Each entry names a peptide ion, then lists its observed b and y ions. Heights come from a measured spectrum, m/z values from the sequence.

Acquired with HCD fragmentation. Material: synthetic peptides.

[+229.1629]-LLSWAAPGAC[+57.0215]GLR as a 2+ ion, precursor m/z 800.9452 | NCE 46
[175.12, 55] = y1
[288.20, 3] = y2
[343.25, 100] = b1
[345.22, 9] = y3
[456.34, 40] = b2
[505.26, 3] = y4
[543.37, 42] = b3
[573.28, 5] = y11(2+)
[576.29, 3] = y5
[633.31, 2] = y6
[729.45, 12] = b4
[800.49, 12] = b5
[801.40, 2] = y8
[871.52, 4] = b6
[872.44, 4] = y9
[1058.52, 2] = y10
[1145.55, 3] = y11
[1258.64, 2] = y12

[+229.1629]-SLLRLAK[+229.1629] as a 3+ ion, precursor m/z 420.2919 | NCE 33
[224.16, 2] = y2(2+)
[280.70, 3] = y3(2+)
[317.20, 13] = b1
[350.24, 76] = b4(2+)
[358.75, 5] = y4(2+)
[376.28, 90] = y1
[406.78, 6] = b5(2+)
[415.29, 11] = y5(2+)
[430.29, 69] = b2
[442.30, 9] = b6(2+)
[447.31, 100] = y2
[471.84, 16] = y6(2+)
[543.37, 49] = b3
[560.40, 79] = y3
[699.47, 11] = b4

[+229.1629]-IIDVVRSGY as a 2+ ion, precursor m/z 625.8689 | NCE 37
[182.08, 15] = y1
[239.10, 10] = y2
[326.13, 5] = y3
[343.25, 29] = b1
[456.34, 12] = b2
[463.31, 19] = b6(2+)
[482.24, 6] = y4
[506.82, 3] = b7(2+)
[535.33, 6] = b8(2+)
[571.37, 100] = b3
[581.30, 7] = y5
[670.43, 66] = b4
[680.37, 87] = y6
[769.50, 28] = b5
[795.40, 22] = y7
[908.48, 49] = y8

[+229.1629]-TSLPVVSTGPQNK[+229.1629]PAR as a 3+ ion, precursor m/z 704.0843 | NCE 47
[172.11, 3] = y3(2+)
[175.12, 25] = y1
[246.16, 1] = y2
[331.22, 32] = b1
[343.21, 23] = y3
[350.74, 2] = y4(2+)
[418.25, 81] = b2
[520.31, 3] = y7(2+)
[531.33, 100] = b3
[548.82, 3] = y8(2+)
[599.35, 1] = y9(2+)
[628.39, 10] = b4
[642.86, 2] = y10(2+)
[692.40, 1] = y11(2+)
[700.47, 5] = y4
[727.46, 23] = b5
[814.51, 2] = y5
[826.52, 3] = b6
[913.56, 1] = b7
[1039.62, 4] = y7
[1096.64, 5] = y8
[1197.69, 3] = y9
[1284.72, 5] = y10
[1383.79, 2] = y11

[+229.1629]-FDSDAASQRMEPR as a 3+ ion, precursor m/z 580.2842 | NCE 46
[175.12, 56] = y1
[272.17, 100] = y2
[377.24, 7] = b1
[401.21, 3] = y3
[492.27, 16] = b2
[523.26, 6] = y9(2+)
[532.25, 11] = y4
[579.30, 6] = b3
[604.30, 5] = b9(2+)
[624.29, 3] = y11(2+)
[694.32, 39] = b4
[765.36, 11] = b5
[836.40, 5] = b6
[923.43, 1] = b7
[1051.49, 1] = b8

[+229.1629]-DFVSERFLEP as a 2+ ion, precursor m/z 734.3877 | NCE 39
[116.07, 52] = y1
[345.20, 100] = b1
[482.26, 85] = b6(2+)
[492.27, 55] = b2
[555.79, 18] = b7(2+)
[591.33, 75] = b3
[612.33, 24] = b8(2+)
[661.37, 31] = y5
[676.86, 76] = b9(2+)
[678.37, 37] = b4
[807.41, 28] = b5
[877.44, 15] = y7
[976.51, 11] = y8
[1123.58, 57] = y9